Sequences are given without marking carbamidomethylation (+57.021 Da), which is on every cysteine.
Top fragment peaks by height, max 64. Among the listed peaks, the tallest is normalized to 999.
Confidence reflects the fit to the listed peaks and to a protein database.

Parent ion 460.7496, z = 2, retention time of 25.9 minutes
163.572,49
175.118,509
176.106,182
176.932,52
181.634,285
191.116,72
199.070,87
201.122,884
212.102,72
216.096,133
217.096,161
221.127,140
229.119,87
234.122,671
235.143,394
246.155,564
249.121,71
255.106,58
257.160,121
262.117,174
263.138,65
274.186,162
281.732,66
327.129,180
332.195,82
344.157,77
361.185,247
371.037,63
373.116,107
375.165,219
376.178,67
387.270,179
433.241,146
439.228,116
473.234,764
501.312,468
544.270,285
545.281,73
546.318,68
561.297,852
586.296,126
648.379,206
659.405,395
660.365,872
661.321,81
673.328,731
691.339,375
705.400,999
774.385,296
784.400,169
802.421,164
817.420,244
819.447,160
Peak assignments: 175.118 [y1 +R], 274.186 [y2 +V], 387.270 [y3 +L], 501.312 [y4 +N], 648.379 [y5 +F], 705.400 [y6 +G], 819.447 [y7 +N], 216.096 [b2 +TN], 257.160 [y2-NH3], 802.421 [y7-NH3], 199.070 [b2-NH3], 255.106 [b3-H2O]
Candidates, best first:
1. TNGFNLVR 0.99
Modifications: none | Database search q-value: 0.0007 | Taxon: Saccharomyces cerevisiae | Precursor neutral mass: 919.485 Da
Another precursor seems to contribute: DLFAPNDK (2+), giving 229.119 [b2], 376.178 [y3], 473.234 [y4], 544.270 [b5], 691.339 [y6]

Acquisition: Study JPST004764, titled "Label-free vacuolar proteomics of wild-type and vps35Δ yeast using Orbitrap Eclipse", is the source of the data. Species of origin: Saccharomyces cerevisiae. The sample: strain: BY4741; material: isolated vacuoles; genotype: vps35 deletion; time: stationary phase. Digestion of the proteins employed trypsin. Precursors were fragmented using HCD; instrument: Orbitrap Eclipse.